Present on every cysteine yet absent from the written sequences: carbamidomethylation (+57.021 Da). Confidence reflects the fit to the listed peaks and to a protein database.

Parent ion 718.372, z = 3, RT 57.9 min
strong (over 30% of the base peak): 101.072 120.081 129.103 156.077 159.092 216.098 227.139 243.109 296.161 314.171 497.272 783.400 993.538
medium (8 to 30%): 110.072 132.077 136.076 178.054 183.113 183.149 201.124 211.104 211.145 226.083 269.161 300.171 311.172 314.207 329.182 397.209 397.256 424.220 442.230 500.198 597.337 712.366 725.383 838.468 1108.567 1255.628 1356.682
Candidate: (+42.01)-ALSQINQTFDPLADAEKLH
Assignment confidence: almost certain
Mods: acetylation on the N-terminus
Elemental formula: C95H149N25O32
Calculated mass: 2152.0800 Da
Intensity explained: 77%
Cleavages seen: 13 of 18
Observed mass: 2152.094 Da
Order not fixed by the main ion series: A1-L2, I5-Q7, P11-L12, A15-E16
Annotated peaks: {"y1": 156.077, "y2": 269.161, "y3": 397.256, "y5": 597.337, "y6": 712.366, "y7": 783.400, "y9": 993.538, "y9 2+": 497.272, "y10": 1108.567, "y11": 1255.628, "y12": 1356.682, "b2": 227.139, "b3": 314.171, "b4": 442.230, "b3-H2O": 296.161, "b4-H2O": 424.220, "int. LS-H2O": 183.113, "int. PL-CO": 183.149, "int. LS": 201.124, "int. PL": 211.145, "int. SQ": 216.098, "int. NQ": 243.109, "int. LSQ-H2O": 311.172, "int. LSQ": 329.182, "int. DPLA": 397.209, "Q immonium": 101.072, "H immonium": 110.072, "F immonium": 120.081}

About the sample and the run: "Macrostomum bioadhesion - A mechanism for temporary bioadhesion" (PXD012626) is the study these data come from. Sample: Macrostomum lignano. Sample conditions: strain: DV1; material: tail tissue; extract: deglycosylated. The digesting enzyme was Lys-N. Measured on Q Exactive (HCD).